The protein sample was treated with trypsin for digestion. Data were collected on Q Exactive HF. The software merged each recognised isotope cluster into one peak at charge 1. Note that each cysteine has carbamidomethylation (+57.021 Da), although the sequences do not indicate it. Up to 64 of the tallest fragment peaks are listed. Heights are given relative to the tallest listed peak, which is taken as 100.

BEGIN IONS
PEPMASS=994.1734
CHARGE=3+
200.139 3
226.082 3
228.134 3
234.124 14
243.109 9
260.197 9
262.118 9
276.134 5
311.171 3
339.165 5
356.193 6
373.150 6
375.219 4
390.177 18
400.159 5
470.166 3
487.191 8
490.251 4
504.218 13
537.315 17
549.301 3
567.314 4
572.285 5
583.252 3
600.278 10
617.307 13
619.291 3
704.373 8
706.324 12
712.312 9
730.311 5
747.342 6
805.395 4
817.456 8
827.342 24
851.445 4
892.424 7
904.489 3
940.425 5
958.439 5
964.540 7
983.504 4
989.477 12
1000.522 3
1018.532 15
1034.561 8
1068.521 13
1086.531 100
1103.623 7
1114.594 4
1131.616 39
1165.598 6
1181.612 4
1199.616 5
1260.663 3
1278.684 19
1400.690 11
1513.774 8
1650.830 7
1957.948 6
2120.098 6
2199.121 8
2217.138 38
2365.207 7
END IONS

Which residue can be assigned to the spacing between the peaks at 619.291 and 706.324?
The spacing comes out at 87.033. That corresponds to serine (S), residue mass 87.032.

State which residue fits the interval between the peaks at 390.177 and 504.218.
Subtraction gives 114.041, which matches the residue mass of asparagine (N) (114.043).

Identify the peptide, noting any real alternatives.
NFQNIFPPSATLHLSNIPPSVSEDDLK
Match probability: 99%

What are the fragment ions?
internal NI-CO at 200.14, internal NI at 228.13, a_2 at 234.12, internal QN at 243.11, y_2 at 260.20, b_2 at 262.12, internal FQ at 276.13, internal QNI at 356.19, b_3-NH3 at 373.15, b_3 at 390.18, b_4-NH3 at 487.19, y_4 at 490.25, b_4 at 504.22, internal PPSATL at 567.31, b_5-NH3 at 600.28, b_5 at 617.31, y_5 at 619.29, y_6 at 706.32, b_6-NH3 at 747.34, y_7 at 805.40, y_8 at 892.42, y_9 at 989.48, y_10-H2O at 1068.52, y_10 at 1086.53, b_22²⁺ at 1181.61, y_11 at 1199.62, y_13 at 1400.69, y_14 at 1513.77, y_15 at 1650.83, y_20 at 2120.10, y_21-H2O at 2199.12, y_21 at 2217.14

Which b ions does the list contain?
b2, b3, b4, b5 and b22.

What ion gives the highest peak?
m/z 1086.531 is assigned as y_10, that is, the last 10 residues (PPSVSEDDLK), charge 1+.

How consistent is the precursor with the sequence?
That is an error of +0.2 ppm, since the calculated m/z is 994.1732.

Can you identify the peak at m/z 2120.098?
mz=2120.098; ion=y_20; description=the last 20 residues (PSATLHLSNIPPSVSEDDLK), charge 1+